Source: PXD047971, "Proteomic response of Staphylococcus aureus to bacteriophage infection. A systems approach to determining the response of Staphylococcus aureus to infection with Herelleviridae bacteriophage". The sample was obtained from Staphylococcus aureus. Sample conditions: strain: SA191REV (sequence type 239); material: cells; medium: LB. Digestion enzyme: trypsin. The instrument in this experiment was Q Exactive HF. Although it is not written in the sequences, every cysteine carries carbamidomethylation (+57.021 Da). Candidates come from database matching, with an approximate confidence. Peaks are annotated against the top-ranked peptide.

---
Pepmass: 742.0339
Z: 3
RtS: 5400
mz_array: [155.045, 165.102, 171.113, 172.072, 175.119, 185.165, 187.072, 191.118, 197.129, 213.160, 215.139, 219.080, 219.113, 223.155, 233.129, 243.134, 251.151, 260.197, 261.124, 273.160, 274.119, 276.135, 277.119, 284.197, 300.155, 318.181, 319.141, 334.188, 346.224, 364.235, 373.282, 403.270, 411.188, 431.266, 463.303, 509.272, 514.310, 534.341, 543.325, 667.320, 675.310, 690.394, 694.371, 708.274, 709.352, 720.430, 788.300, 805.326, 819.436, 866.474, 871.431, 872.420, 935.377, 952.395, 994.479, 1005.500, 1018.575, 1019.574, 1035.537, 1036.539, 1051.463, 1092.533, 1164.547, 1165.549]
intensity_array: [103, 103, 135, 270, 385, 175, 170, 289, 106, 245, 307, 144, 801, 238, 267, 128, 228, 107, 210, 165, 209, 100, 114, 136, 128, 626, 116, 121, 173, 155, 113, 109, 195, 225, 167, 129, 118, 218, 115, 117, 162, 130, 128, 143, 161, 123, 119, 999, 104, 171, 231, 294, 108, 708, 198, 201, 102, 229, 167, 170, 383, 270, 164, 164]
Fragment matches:
675.310  y6
871.431  y8 +PV
251.151  b2 +HI
364.235  b3 +I
463.303  b4 +V
534.341  b5 +A
694.371  b6 +C
994.479  b9 +EGN
346.224  b3-H2O
223.155  a2
Best candidate: HIIVACEGNPYVPVHFDASV
How sure: 0.90
Theoretical neutral mass: 2223.0783 Da | Error: +0.7 ppm | Share of listed intensity explained: 14% | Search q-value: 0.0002 | Observed mass: 2223.080 Da
Further peaks fit a co-eluting peptide: GNFQDAEAFELLK [z=2] - b2 172.072, y2 260.197, b3 319.141, y3 373.282, y6 720.430, y9 1035.537